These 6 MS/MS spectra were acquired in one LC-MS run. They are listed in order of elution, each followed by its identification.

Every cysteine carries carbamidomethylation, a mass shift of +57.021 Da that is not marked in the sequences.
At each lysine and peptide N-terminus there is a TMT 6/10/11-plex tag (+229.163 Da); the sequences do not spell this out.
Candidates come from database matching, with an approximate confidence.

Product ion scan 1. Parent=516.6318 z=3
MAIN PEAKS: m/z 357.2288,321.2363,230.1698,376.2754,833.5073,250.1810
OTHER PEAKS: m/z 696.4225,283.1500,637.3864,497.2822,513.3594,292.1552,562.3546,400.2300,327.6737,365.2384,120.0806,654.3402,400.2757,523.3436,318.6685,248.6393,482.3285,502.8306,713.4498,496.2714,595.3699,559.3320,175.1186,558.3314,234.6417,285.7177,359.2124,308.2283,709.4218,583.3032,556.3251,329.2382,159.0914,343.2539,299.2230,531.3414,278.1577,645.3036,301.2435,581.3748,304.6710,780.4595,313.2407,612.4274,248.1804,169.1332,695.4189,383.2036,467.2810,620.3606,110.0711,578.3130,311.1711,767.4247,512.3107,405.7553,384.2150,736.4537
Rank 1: EHSALAFWK at M+1 (confidence 0.99)
Cleavages seen: 8 of 8
Order taken from the database: none
Annotation:
immonium H 110.0711
immonium F 120.0806
immonium W 159.0914
tag ion 230.1698
b2++ 248.6393
b3-H2O++ 283.1500
b3++ 292.1552
b4-H2O++ 318.6685
b4++ 327.6737
b1 359.2124
y1 376.2754
b5++ 384.2150
b2 496.2714
y2 562.3546
b3 583.3032
b4 654.3402
y3 709.4218
b5 767.4247
y4 780.4595

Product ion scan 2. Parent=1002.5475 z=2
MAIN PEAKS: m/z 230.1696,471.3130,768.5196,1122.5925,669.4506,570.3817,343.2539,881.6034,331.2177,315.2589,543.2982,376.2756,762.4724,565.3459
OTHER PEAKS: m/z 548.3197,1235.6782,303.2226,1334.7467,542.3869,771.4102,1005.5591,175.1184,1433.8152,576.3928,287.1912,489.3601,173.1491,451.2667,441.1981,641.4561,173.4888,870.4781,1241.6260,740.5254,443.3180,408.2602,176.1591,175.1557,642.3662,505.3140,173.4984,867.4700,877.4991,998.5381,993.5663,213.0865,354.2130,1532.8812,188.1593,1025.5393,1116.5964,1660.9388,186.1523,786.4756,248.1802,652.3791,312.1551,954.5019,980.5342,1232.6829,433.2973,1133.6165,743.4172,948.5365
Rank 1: TPDVEVQGADWSLK at M+1 (confidence 0.99)
Cleavages seen: 12 of 13
Order taken from the database: P2-D3
Annotation:
tag ion 230.1696
a1 303.2226
internal-PDV 312.1551
b1 331.2177
y1 376.2756
internal-PDVE 441.1981
y2 489.3601
b3 543.2982
y3 576.3928
b4 642.3662
a5 743.4172
y4 762.4724
b5 771.4102
b6 870.4781
y5 877.4991
y6 948.5365
b7-H2O 980.5342
b7 998.5381
y7 1005.5591
y8-NH3 1116.5964
y8 1133.6165
y9 1232.6829
b10 1241.6260

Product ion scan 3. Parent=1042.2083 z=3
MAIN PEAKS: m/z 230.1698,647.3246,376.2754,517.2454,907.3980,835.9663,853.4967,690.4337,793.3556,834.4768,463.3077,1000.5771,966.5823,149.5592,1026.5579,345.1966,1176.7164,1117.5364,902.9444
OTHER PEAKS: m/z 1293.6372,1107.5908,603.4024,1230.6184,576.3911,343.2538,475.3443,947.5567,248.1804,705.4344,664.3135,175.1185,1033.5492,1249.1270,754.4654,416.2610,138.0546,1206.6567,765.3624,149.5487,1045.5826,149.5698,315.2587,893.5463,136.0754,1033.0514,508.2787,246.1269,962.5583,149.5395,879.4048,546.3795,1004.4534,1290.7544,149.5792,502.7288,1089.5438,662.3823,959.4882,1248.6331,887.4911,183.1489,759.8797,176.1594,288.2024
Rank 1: REFPAGQYDPQTGAGLVCIEELSK at M+1 (confidence 0.99)
Cleavages seen: 14 of 23
Order taken from the database: R1-F3, P4-G6, Y8-D9, P10-Q11, T12-G15
Annotation:
immonium Y 136.0754
tag ion 230.1698
y1 376.2754
y2 463.3077
b7++ 508.2787
y3 576.3911
b9++ 647.3246
b3 662.3823
y4 705.4344
b11++ 759.8797
y5 834.4768
b6 887.4911
b15++ 902.9444
y6 947.5567
b16++ 959.4882
y7 1107.5908
y8 1206.6567
b9 1293.6372

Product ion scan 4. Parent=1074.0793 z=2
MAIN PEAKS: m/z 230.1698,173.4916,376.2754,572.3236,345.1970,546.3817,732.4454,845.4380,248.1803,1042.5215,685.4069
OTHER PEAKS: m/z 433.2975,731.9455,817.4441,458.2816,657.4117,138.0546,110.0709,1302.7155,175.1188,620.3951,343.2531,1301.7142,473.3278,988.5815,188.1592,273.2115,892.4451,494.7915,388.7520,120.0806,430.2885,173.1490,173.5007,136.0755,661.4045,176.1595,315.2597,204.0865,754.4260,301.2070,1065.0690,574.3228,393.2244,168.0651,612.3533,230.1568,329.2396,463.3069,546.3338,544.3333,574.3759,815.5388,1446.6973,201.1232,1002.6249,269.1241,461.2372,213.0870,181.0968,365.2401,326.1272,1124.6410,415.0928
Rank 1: DLNLCPTELEADLGK at M+1 (confidence 0.99)
Cleavages seen: 10 of 14
Order taken from the database: P6-E10
Annotation:
tag ion 230.1698
b1 345.1970
y1 376.2754
a2 430.2885
y2 433.2975
b2 458.2816
a3 544.3333
y3 546.3817
b3 572.3236
a4 657.4117
y4 661.4045
b4 685.4069
y5 732.4454
a5 817.4441
b5 845.4380
p-NH3++ 1065.0690
y10 1301.7142
y10 isotope 1302.7155

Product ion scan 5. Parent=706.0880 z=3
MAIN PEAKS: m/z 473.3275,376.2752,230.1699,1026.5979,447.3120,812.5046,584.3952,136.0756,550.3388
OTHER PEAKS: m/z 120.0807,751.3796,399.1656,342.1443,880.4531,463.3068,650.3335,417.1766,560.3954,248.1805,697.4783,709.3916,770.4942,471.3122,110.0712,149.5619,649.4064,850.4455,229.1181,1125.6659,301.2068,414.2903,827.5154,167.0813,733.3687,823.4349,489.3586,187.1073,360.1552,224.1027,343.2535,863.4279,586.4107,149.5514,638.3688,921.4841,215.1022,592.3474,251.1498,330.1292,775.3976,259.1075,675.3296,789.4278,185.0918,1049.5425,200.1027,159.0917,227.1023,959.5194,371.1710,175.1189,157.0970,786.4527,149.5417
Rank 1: AIGLLDVDVYGPSIPK at M+1 (confidence 0.99)
Cleavages seen: 13 of 15
Order taken from the database: V7-D8, P12-S13
Annotation:
immonium Y 136.0756
internal-PS-CO 157.0970
internal-PS-H2O 167.0813
internal-PS 185.0918
internal-DV-CO 187.1073
internal-DV 215.1022
internal-LD 229.1181
tag ion 230.1699
b1 301.2068
internal-DVD 330.1292
y1 376.2752
b2 414.2903
b3 471.3122
y2 473.3275
b4 584.3952
y3 586.4107
b5 697.4783
y5 770.4942
b6 812.5046
y6 827.5154
b8 1026.5979
b9 1125.6659

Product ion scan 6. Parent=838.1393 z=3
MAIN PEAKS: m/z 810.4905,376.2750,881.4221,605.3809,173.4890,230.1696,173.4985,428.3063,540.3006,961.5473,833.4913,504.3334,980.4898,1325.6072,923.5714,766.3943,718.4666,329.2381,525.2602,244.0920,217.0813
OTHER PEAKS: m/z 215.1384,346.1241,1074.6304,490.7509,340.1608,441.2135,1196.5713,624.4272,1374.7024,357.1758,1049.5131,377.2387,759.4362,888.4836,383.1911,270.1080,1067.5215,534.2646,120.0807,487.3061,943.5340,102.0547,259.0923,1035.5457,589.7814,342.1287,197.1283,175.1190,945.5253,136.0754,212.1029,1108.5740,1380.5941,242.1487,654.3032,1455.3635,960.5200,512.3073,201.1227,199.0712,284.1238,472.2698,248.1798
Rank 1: VVPVADIITPNQFEAELLTGR at M+1 (confidence 0.99)
Cleavages seen: 10 of 20
Order taken from the database: P3-V4, A5-D6, I8-T9, P10-Q12, A15-G20
Annotation:
immonium E 102.0547
immonium F 120.0807
y1 175.1190
tag ion 230.1696
b1 329.2381
b2 428.3063
b4 624.4272
y7 759.4362
b6 810.4905
y8 888.4836
b7 923.5714
y9 1035.5457
y12 1374.7024

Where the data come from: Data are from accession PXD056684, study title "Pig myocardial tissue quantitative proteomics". Taxonomy: Sus scrofa domesticus. Sample details: strain: Large White; material: myocardial tissue. For digestion, trypsin was used. Instrument: Orbitrap Fusion, HCD.